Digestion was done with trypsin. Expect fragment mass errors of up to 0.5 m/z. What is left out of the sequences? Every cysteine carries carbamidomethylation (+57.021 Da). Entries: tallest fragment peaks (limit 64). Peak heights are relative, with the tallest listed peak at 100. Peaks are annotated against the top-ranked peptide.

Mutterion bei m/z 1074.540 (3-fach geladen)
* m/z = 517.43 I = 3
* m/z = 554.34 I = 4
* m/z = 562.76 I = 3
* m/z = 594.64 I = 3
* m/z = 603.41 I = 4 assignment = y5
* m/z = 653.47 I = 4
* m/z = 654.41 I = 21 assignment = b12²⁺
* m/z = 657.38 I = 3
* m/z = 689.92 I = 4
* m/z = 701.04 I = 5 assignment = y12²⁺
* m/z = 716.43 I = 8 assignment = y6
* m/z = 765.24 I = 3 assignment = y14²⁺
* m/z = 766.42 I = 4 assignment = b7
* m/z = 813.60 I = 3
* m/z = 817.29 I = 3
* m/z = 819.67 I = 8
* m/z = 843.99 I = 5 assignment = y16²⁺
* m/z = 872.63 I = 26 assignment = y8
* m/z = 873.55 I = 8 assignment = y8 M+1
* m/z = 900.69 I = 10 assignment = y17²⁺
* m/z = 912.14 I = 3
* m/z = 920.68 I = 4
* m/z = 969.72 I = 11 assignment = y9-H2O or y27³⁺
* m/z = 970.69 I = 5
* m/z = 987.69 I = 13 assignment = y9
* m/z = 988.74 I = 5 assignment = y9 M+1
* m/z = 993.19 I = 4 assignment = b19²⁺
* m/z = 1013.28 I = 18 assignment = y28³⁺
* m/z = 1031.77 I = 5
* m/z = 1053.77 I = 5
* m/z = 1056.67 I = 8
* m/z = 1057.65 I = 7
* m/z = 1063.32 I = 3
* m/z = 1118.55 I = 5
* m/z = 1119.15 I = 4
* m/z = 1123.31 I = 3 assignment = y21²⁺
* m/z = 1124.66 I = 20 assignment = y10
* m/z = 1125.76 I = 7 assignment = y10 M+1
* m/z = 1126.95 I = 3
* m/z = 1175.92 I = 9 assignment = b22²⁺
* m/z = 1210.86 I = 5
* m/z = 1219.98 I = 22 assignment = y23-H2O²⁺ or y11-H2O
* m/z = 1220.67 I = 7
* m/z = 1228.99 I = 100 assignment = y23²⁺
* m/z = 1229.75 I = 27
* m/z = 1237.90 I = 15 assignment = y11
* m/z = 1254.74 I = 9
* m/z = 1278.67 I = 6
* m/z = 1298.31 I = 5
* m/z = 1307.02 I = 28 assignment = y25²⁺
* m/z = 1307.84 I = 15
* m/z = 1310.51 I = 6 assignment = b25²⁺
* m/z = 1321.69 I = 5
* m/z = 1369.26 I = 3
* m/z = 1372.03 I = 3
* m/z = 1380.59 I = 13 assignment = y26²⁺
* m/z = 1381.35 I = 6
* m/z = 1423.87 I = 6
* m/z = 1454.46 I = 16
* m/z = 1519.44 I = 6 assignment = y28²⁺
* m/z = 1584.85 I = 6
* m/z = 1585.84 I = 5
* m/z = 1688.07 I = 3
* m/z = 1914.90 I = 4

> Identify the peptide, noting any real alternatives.
AIMFFGVPNSKDDIGTGAYIHDGVIQQATR, 99%